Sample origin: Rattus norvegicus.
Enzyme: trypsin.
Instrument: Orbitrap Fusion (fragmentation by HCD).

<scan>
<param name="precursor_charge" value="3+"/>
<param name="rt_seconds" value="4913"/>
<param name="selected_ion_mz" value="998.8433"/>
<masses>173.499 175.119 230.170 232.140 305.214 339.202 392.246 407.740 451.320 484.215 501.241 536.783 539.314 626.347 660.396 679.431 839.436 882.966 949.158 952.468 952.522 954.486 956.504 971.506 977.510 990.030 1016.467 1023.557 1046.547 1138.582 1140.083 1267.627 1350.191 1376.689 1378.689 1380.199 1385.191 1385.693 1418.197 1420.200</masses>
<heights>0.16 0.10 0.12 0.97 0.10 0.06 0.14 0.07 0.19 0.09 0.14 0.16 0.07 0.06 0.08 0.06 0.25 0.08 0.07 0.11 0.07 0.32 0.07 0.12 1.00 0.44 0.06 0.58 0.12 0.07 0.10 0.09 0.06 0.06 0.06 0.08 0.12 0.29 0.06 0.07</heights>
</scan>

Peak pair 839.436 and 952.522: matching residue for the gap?
Gap of 113.086 observed, consistent with residue mass 113.084 for leucine or isoleucine (L/I).

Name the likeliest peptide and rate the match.
  [TMTpro]-SFSM[Oxidation]QDLTLIRDEDALPLQGPDGR, probability 99%

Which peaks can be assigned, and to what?
y1 175.119 | y2 232.140 | y5 501.241 | y8 839.436 | y9 952.522 | y10 1023.557 | y11 1138.582 | y12 1267.627 | y16^2 882.966 | y18^2 990.030 | b1 392.246 | b2 539.314 | b3 626.347 | b6 1016.467 | y5-17 484.215 | b6-64 952.468 | parent-64^3 977.510 | int. PLQ 339.202 | intact tag 305.214

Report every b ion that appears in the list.
b1, b2, b3 and b6.

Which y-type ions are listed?
y1, y2, y5, y8, y9, y10, y11, y12, y16 and y18.

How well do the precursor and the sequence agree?
Theoretical m/z 998.8436; mass error -0.3 ppm.